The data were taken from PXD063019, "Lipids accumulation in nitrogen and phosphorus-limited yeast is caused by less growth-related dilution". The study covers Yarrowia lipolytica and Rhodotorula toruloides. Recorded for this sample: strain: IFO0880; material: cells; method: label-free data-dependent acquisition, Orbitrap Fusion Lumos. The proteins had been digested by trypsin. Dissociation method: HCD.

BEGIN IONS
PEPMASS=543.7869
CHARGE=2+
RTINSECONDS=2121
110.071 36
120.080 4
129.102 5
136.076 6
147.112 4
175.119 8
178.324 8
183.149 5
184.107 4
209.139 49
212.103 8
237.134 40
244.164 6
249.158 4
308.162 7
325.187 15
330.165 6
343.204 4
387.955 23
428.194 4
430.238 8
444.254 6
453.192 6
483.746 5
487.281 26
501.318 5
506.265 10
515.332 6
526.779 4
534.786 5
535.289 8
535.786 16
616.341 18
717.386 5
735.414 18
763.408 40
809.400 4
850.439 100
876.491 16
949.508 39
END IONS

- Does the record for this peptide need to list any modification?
  No reportable modification.

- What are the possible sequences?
  * HVDSFVQVR	high

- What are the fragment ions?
  immonium H	110.071
immonium F	120.080
y1	175.119
a2	209.139
b2	237.134
y4	501.318
p-H2O++	534.786
y6	735.414
y7	850.439
y8	949.508

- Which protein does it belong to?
  RHTO0S15e04808g1_1 (RHTO0S_15e04808g, A0A061BDH5, Rhodotorula toruloides), residues 447 to 455 (shared; other genes: 1).

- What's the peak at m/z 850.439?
  The signal at m/z 850.439 corresponds to y7, namely the last 7 residues (DSFVQVR), charge 1+.